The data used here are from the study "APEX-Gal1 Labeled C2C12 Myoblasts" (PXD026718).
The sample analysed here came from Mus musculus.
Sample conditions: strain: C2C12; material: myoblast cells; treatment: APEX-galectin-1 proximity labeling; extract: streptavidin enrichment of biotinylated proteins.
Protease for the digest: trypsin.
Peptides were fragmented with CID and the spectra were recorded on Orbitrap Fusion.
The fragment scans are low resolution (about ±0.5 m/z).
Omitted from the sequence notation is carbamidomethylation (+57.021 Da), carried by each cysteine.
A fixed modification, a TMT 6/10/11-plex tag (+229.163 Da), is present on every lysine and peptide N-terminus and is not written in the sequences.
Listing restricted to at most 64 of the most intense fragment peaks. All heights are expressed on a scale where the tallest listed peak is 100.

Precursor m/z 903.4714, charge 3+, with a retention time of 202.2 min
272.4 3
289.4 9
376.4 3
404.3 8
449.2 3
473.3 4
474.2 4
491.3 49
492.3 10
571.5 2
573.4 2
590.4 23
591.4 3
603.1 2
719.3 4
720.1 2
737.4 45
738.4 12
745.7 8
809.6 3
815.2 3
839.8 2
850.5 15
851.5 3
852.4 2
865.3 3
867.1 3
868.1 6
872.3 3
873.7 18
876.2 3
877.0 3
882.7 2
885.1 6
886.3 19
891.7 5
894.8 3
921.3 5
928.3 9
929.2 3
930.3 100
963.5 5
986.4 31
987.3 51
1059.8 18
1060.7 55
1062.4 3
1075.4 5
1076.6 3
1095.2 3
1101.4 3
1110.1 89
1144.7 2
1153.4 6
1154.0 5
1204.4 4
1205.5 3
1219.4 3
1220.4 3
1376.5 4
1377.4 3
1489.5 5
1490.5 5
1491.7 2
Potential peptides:
#1 ILDDEIFEGDIQQLLFVSDNR (0.99)
Calculated monoisotopic mass: 2707.3908 Da
Precursor mass error: +0.6 ppm
Explained intensity: 62%
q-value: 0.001
Protein: Collagen alpha-1(V) chain (Col5a1, O88207)
Location: 211-231
Species: Mus musculus
Order not fixed by the main ion series: I1-D3, D4-I11, N20-R21
Peak assignments: 289.4 y2; 404.3 y3; 473.3 y4-H2O; 491.3 y4; 492.3 y4 iso1; 571.5 b3; 573.4 y5-NH3; 590.4 y5; 591.4 y5 iso1; 719.3 y6-H2O; 737.4 y6; 738.4 y6 iso1; 745.7 b11 2+; 809.6 b12 2+; 850.5 y7; 851.5 y7 iso1; 873.7 b13 2+; 930.3 b14 2+; 963.5 y8; 986.4 b15 2+; 1110.1 b17 2+; 1153.4 b18 2+